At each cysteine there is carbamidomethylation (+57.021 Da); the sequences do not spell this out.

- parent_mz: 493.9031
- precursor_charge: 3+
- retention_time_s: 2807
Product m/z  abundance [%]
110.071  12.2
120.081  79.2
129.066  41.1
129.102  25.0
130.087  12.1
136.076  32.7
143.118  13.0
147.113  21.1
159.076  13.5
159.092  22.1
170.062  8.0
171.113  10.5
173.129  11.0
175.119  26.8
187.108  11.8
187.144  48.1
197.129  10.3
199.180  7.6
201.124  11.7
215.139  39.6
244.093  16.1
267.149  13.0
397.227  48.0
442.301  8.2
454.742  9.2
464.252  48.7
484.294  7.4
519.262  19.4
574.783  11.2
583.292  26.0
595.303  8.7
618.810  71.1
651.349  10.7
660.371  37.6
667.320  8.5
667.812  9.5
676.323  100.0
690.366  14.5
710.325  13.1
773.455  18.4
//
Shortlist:
* GADAQEDLRW(ox)FR - 70%
Precursor neutral mass: 1478.687 Da
Identified fragments:
676.323  y10++
120.081  Imm-F
618.810  y9++
397.227  y5++
129.066  b2+
175.119  y1+
583.292  y8++
159.092  Imm-W
519.262  y7++
244.093  b3+
574.783  y8-NH3++
667.812  y10-NH3++
454.742  y6++
667.320  y10-H2O++

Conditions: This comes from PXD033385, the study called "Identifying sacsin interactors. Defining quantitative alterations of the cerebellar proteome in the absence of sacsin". Organisms in this study: Homo sapiens and Mus musculus. Recorded for this sample: strain: C57BL/6; material: cerebellum; genotype: Sacs knockout; extract: whole tissue lysate (8 M urea); method: Orbitrap Exploris 480. The digesting enzyme was trypsin. Peptide fragmentation: HCD.